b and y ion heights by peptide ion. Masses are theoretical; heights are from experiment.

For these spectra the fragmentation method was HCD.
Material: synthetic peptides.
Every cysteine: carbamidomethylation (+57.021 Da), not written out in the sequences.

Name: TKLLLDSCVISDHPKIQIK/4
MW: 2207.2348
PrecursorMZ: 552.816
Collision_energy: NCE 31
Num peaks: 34
147.113 60 y1
230.150 90 b2
260.197 50 y2
342.718 30 b6++
343.234 50 b3
363.747 30 y6++
386.234 30 b7++
388.255 20 y3
393.568 30 y10+++
432.277 130 y7++
456.318 110 b4
479.934 30 y12+++
489.790 60 y8++
501.340 20 y4
533.306 500 y9++
569.402 70 b5
589.848 999 y10++
629.434 20 y5
639.382 450 y11++
684.429 80 b6
719.398 100 y12++
726.487 200 y6
762.914 70 y13++
771.461 50 b7
820.427 50 y14++
863.546 30 y7
876.969 30 y15++
931.492 80 b8
933.511 10 y16++
978.573 10 y8
1030.560 30 b9
1031.572 20 b18++
1065.605 40 y9
1178.689 10 y10

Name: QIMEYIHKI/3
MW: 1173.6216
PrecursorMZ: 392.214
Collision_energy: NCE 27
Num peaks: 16
132.102 380 y1
199.132 71 y3++
242.150 59 b2
255.674 119 y4++
260.197 392 y2
337.205 202 y5++
397.256 999 y3
401.727 155 y6++
467.247 868 y7++
502.233 48 b4
510.340 321 y4
522.271 369 b8++
523.789 48 y8++
673.403 523 y5
802.446 392 y6
933.486 71 y7

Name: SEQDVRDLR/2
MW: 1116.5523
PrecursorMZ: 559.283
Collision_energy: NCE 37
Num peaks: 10
175.119 140 y1
217.082 50 b2
280.169 20 y4++
288.203 999 y2
329.703 280 y5++
345.140 30 b3
403.230 40 y3
451.246 60 y7++
715.337 40 b6
830.364 599 b7

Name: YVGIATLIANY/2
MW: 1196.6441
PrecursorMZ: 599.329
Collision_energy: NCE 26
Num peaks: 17
182.081 849 y1
263.139 599 b2
296.124 999 y2
320.160 260 b3
367.161 500 y3
433.245 150 b4
480.245 230 y4
504.282 170 b5
593.329 150 y5
605.329 290 b6
694.377 80 y6
718.413 839 b7
765.414 90 y7
831.497 559 b8
902.535 300 b9
935.520 190 y9
1016.578 190 b10

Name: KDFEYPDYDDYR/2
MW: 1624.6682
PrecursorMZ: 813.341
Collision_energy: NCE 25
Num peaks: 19
175.119 30 y1
244.129 120 b2
338.182 999 y2
391.198 80 b3
453.209 100 y3
520.240 170 b4
568.236 20 y4
683.304 529 b5
731.299 200 y5
780.356 20 b6
846.326 30 y6
895.383 150 b7
943.379 899 y7
1106.443 340 y8
1173.474 60 b9
1235.485 80 y9
1288.500 500 b10
1382.554 130 y10
1497.580 160 y11

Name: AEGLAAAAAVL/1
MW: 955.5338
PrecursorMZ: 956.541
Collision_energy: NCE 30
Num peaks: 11
201.087 100 b2
231.170 50 y2
258.108 300 b3
371.193 240 b4
442.230 480 b5
513.267 789 b6
515.319 10 y6
584.304 959 b7
655.341 999 b8
726.378 470 b9
825.446 60 b10

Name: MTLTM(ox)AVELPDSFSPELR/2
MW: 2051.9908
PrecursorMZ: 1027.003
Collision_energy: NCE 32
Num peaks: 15
175.119 50 y1
233.095 80 b2
288.203 50 y2
514.298 110 y4
601.330 100 y5
665.300 80 b6
748.399 50 y6
835.431 310 y7
950.458 50 y8
1047.510 999 y9
1160.595 290 y10
1289.637 529 y11
1388.706 300 y12
1459.743 300 y13
1606.778 80 y14

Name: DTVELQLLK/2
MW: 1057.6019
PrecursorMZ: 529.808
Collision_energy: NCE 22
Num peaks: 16
147.113 200 y1
217.082 559 b2
260.197 120 y2
316.150 130 b3
373.281 100 y3
421.771 470 y7++
445.193 150 b4
472.295 50 y8++
501.340 190 y4
558.277 60 b5
614.424 400 y5
686.336 30 b6
743.466 999 y6
799.420 60 b7
842.535 719 y7
912.504 50 b8

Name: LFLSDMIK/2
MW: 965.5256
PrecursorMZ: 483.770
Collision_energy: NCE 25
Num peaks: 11
147.113 20 y1
260.197 20 y2
261.160 350 b2
353.694 10 y6++
374.244 20 b3
391.237 20 y3
427.228 20 y7++
506.264 20 y4
593.296 240 y5
706.380 999 y6
853.449 240 y7

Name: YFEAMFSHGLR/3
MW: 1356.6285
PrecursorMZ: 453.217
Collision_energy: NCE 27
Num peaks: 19
175.119 151 y1
241.645 151 y4++
285.161 151 y5++
288.203 57 y2
311.139 321 b2
345.224 396 y3
358.696 377 y6++
424.216 528 y7++
440.182 57 b3
459.734 792 y8++
482.283 434 y4
511.219 19 b4
524.256 867 y9++
569.315 848 y5
597.790 547 y10++
716.384 999 y6
847.424 434 y7
918.461 396 y8
1047.504 38 y9

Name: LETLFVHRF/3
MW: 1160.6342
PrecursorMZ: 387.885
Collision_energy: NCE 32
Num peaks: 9
166.086 210 y1
243.134 120 b2
322.187 140 y2
344.182 70 b3
353.195 180 y5++
459.246 649 y3
558.315 789 y4
705.383 999 y5
818.467 250 y6

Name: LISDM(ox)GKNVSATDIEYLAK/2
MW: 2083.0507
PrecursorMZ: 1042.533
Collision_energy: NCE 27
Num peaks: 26
147.113 125 y1
218.150 500 y2
227.175 250 b2
331.234 375 y3
494.297 500 y4
623.340 250 y5
674.824 375 b13++
736.424 250 y6
761.386 250 b7
795.888 375 b15++
828.419 624 y15++
875.429 250 b8
877.419 125 b16++
885.933 250 y16++
929.449 874 y17++
952.499 250 y8
974.498 375 b9
985.991 125 y18++
1023.536 250 y9
1061.530 125 b10
1110.568 999 y10
1132.567 125 b11
1209.636 250 y11
1323.679 624 y12
1348.641 250 b13
1508.796 250 y14

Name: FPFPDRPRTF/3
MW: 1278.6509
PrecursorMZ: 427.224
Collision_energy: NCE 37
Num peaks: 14
166.086 50 y1
245.128 150 b2
267.134 30 y2
338.698 340 y5++
396.212 20 y6++
423.235 30 y3
444.738 999 y7++
518.272 599 y8++
520.288 190 y4
557.793 20 b9++
566.799 390 y9++
676.389 50 y5
888.469 90 y7
1035.537 10 y8

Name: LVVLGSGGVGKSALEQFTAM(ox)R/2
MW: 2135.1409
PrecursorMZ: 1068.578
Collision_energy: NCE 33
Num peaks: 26
175.119 149 y1
213.160 999 b2
312.228 701 b3
322.154 21 y2
425.312 85 b4
482.334 42 b5
494.239 149 y4
641.308 106 y5
683.409 149 b8
755.888 42 y14++
769.366 149 y6
782.477 85 b9
784.398 128 y15++
827.914 170 y16++
856.425 213 y17++
898.409 128 y7
912.967 404 y18++
962.501 361 y19++
1011.493 106 y8
1054.625 42 b12
1082.530 128 y9
1169.562 298 y10
1297.657 85 y11
1354.678 319 y12
1567.790 42 y15
1711.843 85 y17